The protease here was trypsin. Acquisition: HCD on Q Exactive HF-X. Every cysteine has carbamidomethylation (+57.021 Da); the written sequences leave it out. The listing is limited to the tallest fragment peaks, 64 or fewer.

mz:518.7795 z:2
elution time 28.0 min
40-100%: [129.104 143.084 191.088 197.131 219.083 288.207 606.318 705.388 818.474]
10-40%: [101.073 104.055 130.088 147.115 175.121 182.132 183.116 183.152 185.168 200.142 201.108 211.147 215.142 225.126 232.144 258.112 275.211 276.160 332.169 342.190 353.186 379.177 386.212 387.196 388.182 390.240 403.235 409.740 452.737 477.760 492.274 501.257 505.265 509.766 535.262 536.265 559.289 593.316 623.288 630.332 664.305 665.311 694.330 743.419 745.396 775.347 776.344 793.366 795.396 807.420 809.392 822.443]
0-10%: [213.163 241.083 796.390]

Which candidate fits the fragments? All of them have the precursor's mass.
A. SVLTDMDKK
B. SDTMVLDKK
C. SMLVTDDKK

Candidate C. The counts of b and y ions that match are 3 for A, 3 for B and 10 for C.

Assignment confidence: 99%
Explained peaks:
m/z 104.055: imm(M)
m/z 129.104: y1-H2O
m/z 130.088: y1-NH3
m/z 147.115: y1
m/z 191.088: a2
m/z 219.083: b2
m/z 275.211: y2
m/z 332.169: b3
m/z 390.240: y3
m/z 409.740: y7++
m/z 505.265: y4
m/z 606.318: y5
m/z 705.388: y6
m/z 818.474: y7